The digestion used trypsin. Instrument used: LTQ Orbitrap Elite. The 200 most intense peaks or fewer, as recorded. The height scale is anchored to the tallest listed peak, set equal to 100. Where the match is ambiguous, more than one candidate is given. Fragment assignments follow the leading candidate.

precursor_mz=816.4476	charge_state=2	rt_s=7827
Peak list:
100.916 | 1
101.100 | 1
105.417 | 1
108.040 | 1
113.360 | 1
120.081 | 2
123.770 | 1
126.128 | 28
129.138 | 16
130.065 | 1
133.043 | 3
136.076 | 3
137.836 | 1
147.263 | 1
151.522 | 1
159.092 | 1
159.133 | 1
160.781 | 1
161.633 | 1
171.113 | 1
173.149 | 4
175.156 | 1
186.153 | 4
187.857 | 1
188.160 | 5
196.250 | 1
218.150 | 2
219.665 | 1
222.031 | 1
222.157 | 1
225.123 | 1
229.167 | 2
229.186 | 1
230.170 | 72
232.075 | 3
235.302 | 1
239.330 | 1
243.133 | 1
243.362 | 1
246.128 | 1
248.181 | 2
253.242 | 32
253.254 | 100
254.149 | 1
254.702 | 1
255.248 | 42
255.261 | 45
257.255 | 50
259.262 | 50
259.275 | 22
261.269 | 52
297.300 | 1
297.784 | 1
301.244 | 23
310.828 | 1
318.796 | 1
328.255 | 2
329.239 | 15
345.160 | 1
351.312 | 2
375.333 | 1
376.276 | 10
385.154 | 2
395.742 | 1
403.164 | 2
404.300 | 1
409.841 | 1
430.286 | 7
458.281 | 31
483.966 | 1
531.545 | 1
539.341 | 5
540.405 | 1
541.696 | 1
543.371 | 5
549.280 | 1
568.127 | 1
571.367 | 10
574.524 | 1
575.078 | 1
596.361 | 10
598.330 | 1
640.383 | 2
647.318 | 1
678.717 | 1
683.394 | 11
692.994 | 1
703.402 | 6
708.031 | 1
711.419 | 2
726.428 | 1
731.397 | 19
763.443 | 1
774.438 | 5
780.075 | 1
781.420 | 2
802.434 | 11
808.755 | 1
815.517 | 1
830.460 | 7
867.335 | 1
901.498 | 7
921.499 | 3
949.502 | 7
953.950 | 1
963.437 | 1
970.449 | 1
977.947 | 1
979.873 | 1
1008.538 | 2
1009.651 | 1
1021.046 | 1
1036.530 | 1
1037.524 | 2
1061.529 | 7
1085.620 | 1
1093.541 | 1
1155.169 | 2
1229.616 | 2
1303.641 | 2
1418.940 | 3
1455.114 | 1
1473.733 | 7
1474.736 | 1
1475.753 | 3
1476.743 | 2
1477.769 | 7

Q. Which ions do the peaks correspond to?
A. {"376.276": "y1", "539.341": "y2", "596.361": "y3", "683.394": "y4", "830.460": "y5", "901.498": "y6", "1061.529": "y7", "329.239": "b1", "458.281": "b2", "571.367": "b3", "731.397": "b4", "802.434": "b5", "949.502": "b6", "1036.530": "b7", "301.244": "a1", "430.286": "a2", "543.371": "a3", "703.402": "a4", "774.438": "a5", "1008.538": "a7", "345.160": "LC(cam)A internal", "385.154": "ELC(cam)-H2O internal", "403.164": "ELC(cam) internal", "120.081": "F immonium", "133.043": "C(cam) immonium", "136.076": "Y immonium", "230.170": "cleaved tag", "126.128": "tag reporter", "129.138": "tag reporter"}

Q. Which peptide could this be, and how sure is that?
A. (tmt)-VELC(cam)AFSGYK(tmt)
Conf.: 99%

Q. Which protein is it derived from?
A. Large ribosomal subunit protein eL24 (MGAL_10B009541, A0A8B6C757), residues 3 to 12.

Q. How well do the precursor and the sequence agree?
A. Theory gives m/z 816.4470; the error is then +0.7 ppm.